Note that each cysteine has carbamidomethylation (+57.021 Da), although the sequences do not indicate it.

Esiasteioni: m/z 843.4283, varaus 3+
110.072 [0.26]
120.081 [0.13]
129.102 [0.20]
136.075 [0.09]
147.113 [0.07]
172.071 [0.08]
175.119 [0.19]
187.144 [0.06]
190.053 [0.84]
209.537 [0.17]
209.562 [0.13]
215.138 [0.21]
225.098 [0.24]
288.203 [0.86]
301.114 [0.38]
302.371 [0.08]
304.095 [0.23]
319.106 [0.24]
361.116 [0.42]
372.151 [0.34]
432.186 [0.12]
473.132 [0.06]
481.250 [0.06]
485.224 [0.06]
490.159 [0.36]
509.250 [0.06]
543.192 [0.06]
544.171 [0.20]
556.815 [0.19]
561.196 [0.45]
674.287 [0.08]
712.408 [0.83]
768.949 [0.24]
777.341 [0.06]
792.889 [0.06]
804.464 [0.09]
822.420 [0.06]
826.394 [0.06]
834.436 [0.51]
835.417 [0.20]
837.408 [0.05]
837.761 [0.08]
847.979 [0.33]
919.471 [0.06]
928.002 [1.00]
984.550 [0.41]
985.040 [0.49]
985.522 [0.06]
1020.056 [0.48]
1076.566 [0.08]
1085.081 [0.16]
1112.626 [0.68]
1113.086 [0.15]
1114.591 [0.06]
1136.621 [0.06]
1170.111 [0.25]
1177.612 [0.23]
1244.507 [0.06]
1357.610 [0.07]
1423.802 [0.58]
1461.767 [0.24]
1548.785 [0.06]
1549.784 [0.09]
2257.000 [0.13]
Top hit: [Acetyl]-M[Oxidation]NGEAICSALPTIPYHKLADLR (prob. 99%)
Calculated monoisotopic mass: 2527.2563 Da
Precursor mass error: +2.7 ppm
Intensity explained: 73%
Backbone bonds with an ion: 13 of 21
Species: Homo sapiens
Order taken from the database: P11-I13, P14-D20
Fragment matches:
ion	m/z
Imm-H	110.072
Imm-Y	136.075
NG internal	172.071
y1	175.119
TI-28 internal	187.144
b1	190.053
TI internal	215.138
y2	288.203
NGE internal	301.114
b2	304.095
CSA internal	319.106
b3	361.116
NGEA internal	372.151
b4-17	473.132
b4	490.159
b5-18	543.192
b5-17	544.171
y9(2+)	556.815
b5	561.196
b6	674.287
y12(2+)	712.408
y13(2+)	768.949
y14(2+)	804.464
prec-18(3+)	837.408
prec-17(3+)	837.761
y15(2+)	847.979
y16-17(2+)	919.471
y16(2+)	928.002
y17(2+)	984.550
y18(2+)	1020.056
y9	1112.626
y20(2+)	1113.086
y21(2+)	1170.111
y12	1423.802

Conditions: Sample organism: Homo sapiens. The sample: material: cultured breast cancer cells. Peptides were generated by digestion with trypsin. Fragmentation | HCD.